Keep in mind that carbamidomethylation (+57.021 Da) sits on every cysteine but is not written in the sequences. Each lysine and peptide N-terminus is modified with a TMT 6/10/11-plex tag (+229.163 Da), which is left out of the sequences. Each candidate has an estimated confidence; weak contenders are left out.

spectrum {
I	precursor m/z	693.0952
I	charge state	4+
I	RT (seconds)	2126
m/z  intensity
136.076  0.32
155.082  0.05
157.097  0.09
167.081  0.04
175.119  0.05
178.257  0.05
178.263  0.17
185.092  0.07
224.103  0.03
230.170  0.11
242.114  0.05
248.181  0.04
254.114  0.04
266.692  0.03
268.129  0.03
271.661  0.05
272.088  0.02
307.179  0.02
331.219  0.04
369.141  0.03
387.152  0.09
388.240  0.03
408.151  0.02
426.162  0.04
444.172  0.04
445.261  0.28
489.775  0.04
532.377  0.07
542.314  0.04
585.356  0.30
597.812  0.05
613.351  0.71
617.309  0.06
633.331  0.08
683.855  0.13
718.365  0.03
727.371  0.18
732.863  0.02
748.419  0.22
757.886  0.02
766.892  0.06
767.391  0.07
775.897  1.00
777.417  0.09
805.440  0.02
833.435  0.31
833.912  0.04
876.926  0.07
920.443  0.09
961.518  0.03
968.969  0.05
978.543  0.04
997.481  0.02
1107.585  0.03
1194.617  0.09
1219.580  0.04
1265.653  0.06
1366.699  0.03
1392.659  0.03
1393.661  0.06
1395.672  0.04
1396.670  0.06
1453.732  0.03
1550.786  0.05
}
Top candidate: TGGPAYGPSSDPSTASETESEKR, 99%
PTMs: only the fixed ones | Formula: C110[13C]8H187N29[15N]2O45 | Theoretical neutral mass: 2768.3506 Da | Error: +0.4 ppm | Share of listed intensity explained: 81% | Backbone bonds with an ion: 18 of 22 | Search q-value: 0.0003 | Measured neutral mass: 2768.352 Da | Order not shown by the fragments: S10-D11, T18-E21
Fragment matches:
m/z 136.076: Imm-Y
m/z 155.082: int GP
m/z 157.097: int PS-CO
m/z 167.081: int PS-H2O
m/z 175.119: y1
m/z 185.092: int PS
m/z 224.103: int GPS-H2O
m/z 230.170: tag ion
m/z 242.114: int GPS
m/z 266.692: y2^2+
m/z 331.219: b1
m/z 387.152: int PSSD
m/z 388.240: b2
m/z 445.261: b3
m/z 489.775: y6^2+
m/z 532.377: y2
m/z 542.314: b4
m/z 585.356: a5
m/z 597.812: y8^2+
m/z 613.351: b5
m/z 633.331: y9^2+
m/z 683.855: y10^2+
m/z 718.365: y11-H2O^2+
m/z 727.371: y11^2+
m/z 766.892: y12-H2O^2+
m/z 767.391: y12-H2O^2+ isotope
m/z 775.897: y12^2+
m/z 805.440: a7
m/z 833.435: b7
m/z 876.926: y14^2+
m/z 920.443: y15^2+
m/z 961.518: y6-NH3
m/z 968.969: y16^2+
m/z 978.543: y6
m/z 997.481: y17^2+
m/z 1107.585: y7
m/z 1194.617: y8
m/z 1219.580: b11
m/z 1265.653: y9
m/z 1366.699: y10
m/z 1453.732: y11
m/z 1550.786: y12

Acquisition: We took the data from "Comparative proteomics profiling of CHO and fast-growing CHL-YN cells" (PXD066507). The sample comes from Cricetulus griseus. Experimental condition: tmt channels: CHO-K1-IgG cells, CHL-YN-IgG cells, lung tissue (triplicates); fraction: 23. Digest: trypsin. The spectra come from Orbitrap Fusion Lumos, and fragmentation was by HCD.